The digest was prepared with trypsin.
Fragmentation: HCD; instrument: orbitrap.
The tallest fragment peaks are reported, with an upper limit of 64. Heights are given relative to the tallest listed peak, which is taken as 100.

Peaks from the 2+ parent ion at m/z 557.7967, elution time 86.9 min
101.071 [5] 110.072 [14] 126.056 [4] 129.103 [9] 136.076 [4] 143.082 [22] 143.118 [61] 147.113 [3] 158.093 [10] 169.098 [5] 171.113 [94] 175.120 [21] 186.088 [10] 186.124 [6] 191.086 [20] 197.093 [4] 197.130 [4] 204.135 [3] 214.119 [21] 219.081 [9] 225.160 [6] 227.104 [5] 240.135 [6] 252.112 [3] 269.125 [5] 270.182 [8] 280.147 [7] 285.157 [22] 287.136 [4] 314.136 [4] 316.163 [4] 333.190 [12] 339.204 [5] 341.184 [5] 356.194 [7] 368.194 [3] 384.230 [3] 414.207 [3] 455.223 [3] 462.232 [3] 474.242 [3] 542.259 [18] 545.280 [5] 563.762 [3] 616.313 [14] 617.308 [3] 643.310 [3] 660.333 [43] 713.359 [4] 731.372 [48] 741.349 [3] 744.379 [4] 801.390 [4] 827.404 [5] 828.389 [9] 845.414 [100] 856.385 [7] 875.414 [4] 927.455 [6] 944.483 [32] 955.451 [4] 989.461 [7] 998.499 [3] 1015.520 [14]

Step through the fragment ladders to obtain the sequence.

Taking the precursor at m/z 557.7967 with its charge of 2+, we get a neutral mass of 1113.579 Da.

For the y series, read from the C-terminus and start from water plus a proton (19.018):
y1 175.120: +156.102 = R
y3 333.190: +158.070 = a gap that fits A + S, or G + T (order open)
y4 462.232: +129.042 = E
y6 660.333: +198.101 = a gap that fits P + T (order open)
y7 731.372: +71.039 = A
y8 845.414: +114.042 = N
y9 944.483: +99.069 = V
y10 1015.520: +71.037 = A
From the end of the y ladder to the whole peptide (MH+): 99.07 = V

Reading from the N-terminal end, the b series starts at a proton (1.007):
b2 171.113: +170.106 = a gap that fits A + V, or G + L/I (order open)
b3 270.182: +99.069 = V
b4 384.230: +114.048 = N

Result: VAVNA[gap 198.101]E[gap 158.070]R, incomplete where a mass is shown.

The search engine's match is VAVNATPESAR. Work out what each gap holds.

TP accounts for the 198.101 gap (calc. 198.100).
SA accounts for the 158.070 gap (calc. 158.069).
Whole peptide: calculated 1113.578 Da, measured 1113.579.

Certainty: very strong
What each peak is: 845.414 (y8); 171.113 (b2); 143.118 (a2); 731.372 (y7); 660.333 (y6); 944.483 (y9); 285.157 (internal AVN); 214.119 (internal VN); 175.120 (y1); 542.259 (y5-17); 1015.520 (y10); 333.190 (y3); 186.088 (internal NA); 158.093 (y1-17); 828.389 (y8-17); 270.182 (b3); 356.194 (internal AVNA); 280.147 (y5^2+); 927.455 (y9-17); 186.124 (internal VN-28); 827.404 (y8-18); 227.104 (internal PE); 269.125 (internal NAT-18); 316.163 (y3-17); 287.136 (internal NAT); 314.136 (internal PES); 713.359 (y7-18); 643.310 (y6-17); 998.499 (y10-17); 384.230 (b4); 462.232 (y4); 414.207 (y8-18^2+)